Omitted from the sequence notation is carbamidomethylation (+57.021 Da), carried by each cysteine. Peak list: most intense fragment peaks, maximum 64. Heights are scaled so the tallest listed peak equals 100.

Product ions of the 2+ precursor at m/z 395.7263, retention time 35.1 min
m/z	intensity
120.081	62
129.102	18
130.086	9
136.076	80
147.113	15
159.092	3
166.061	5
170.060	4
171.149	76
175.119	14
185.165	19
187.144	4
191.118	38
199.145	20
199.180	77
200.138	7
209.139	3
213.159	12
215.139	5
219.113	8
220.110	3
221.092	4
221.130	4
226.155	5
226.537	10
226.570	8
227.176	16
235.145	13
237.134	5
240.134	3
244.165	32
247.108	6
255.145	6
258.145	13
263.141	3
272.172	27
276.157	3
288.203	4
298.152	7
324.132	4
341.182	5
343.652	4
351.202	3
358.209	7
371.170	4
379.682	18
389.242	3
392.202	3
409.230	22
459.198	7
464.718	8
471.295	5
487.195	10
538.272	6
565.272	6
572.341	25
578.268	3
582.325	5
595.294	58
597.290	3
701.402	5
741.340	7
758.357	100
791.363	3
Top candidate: AFTLNPK
Probability: 99%
Mods: none
Theoretical neutral mass: 789.4385 Da
Error: -0.6 ppm
Bond coverage: 5 of 6
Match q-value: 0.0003
Taxon: Fervidobacterium pennivorans
Explained peaks:
120.081	62	immonium F
129.102	18	y1-18
130.086	9	y1-17
136.076	80	?
147.113	15	y1
159.092	3	?
166.061	5	?
170.060	4	?
171.149	76	?
175.119	14	?
185.165	19	?
187.144	4	?
191.118	38	a2
199.145	20	?
199.180	77	?
200.138	7	?
209.139	3	?
213.159	12	?
215.139	5	?
219.113	8	b2
220.110	3	?
221.092	4	?
221.130	4	?
226.155	5	y2-18
226.537	10	?
226.570	8	?
227.176	16	?
235.145	13	?
237.134	5	?
240.134	3	?
244.165	32	y2
247.108	6	?
255.145	6	?
258.145	13	?
263.141	3	?
272.172	27	?
276.157	3	?
288.203	4	?
298.152	7	?
324.132	4	?
341.182	5	y3-17
343.652	4	?
351.202	3	y6-18^2
358.209	7	y3
371.170	4	?
379.682	18	?
389.242	3	?
392.202	3	?
409.230	22	?
459.198	7	?
464.718	8	?
471.295	5	y4
487.195	10	?
538.272	6	?
565.272	6	?
572.341	25	y5
578.268	3	?
582.325	5	?
595.294	58	?
597.290	3	?
701.402	5	y6-18
741.340	7	?
758.357	100	?
791.363	3	?
Likely interfering peptide: LIVVYGEHPR [z=3] - y1 175.119, b2 227.176, y2 272.172, y3 409.230, y4 538.272, y5 595.294, y6 758.357

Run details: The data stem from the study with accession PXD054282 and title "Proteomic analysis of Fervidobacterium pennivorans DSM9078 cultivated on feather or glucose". This one is from Fervidobacterium pennivorans DSM 9078. Recorded for this sample: strain: DSM 9078; genome: CP003260. Enzyme: trypsin. The data come from Orbitrap Exploris 480.